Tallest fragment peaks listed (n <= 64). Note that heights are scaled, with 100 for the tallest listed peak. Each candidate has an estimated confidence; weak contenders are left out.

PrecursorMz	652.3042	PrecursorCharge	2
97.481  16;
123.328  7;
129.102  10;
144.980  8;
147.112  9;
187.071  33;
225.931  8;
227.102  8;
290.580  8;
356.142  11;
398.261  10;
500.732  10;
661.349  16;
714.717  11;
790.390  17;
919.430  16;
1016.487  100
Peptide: GETPEEIESNAK - 99%
PTMs: none; Theoretical neutral mass: 1302.5939 Da; Error: -0.1 ppm; Matched intensity: 74%; Precursor neutral mass: 1302.594 Da; Order not shown by the fragments: G1-E2, I7-A11
Assignments:
| m/z | ion |
|---|---|
| 147.112 | y1 |
| 661.349 | y6 |
| 790.390 | y7 |
| 919.430 | y8 |
| 1016.487 | y9 |
| 187.071 | b2 |
| 129.102 | y1-H2O |
| 227.102 | internal PE |
| 356.142 | internal PEE |

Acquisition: The analysed material came from Paramecium tetraurelia. Digestion: trypsin. The instrument was timsTOF Pro 2.